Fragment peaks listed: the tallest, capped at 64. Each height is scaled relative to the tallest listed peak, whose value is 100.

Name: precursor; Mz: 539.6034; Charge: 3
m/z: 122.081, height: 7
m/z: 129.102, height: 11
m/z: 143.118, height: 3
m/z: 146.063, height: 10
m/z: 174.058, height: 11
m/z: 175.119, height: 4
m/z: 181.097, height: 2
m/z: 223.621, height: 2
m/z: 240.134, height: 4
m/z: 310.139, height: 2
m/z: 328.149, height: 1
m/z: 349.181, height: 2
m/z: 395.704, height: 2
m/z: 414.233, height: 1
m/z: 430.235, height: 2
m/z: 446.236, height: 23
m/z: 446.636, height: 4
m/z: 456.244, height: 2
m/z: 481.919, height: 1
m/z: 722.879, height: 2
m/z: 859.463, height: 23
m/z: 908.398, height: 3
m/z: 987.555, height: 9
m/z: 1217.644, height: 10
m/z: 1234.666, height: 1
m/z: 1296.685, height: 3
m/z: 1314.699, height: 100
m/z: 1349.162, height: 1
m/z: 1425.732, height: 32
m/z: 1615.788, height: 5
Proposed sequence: (ac)-MEPTEKPSTKPSSR - 99%
PTMs: acetylation on the N-terminus
Formula: C67H113N19O25S
Calculated monoisotopic mass: 1615.7876 Da
Mass error: +0.5 ppm
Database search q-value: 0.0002
Residues whose order the peaks leave open: T4-E5, P7-K10
Fragment matches: a1 = 146.063; b1 = 174.058; y1 = 175.119; y4 2+ = 223.621; internal EPT-H2O = 310.139; internal EPT = 328.149; y3 = 349.181; internal KPST = 414.233; y8 2+ = 430.235; y4 = 446.236; internal PTEK = 456.244; y13 3+ = 481.919; y8 = 859.463; y9 = 987.555; y11 = 1217.644; y12-H2O = 1296.685; y12 = 1314.699; y13-H2O = 1425.732

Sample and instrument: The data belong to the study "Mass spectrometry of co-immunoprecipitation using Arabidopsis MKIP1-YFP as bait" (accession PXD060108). The sample was sourced from Arabidopsis thaliana. Co-immunoprecipitation with anti-YFP beads coupled to shotgun proteomics was used to identify proteins bound to the plastid protein MKIP1 in Arabidopsis lines expressing MKIP1-YFP, with untransformed wild-type (Col-0) plants as controls. Three independent experiments with multiple replicate plants were analysed separately. Proteins were digested with trypsin. Analysis was carried out on Q Exactive. Note that fragments of known charge are reported as if singly charged.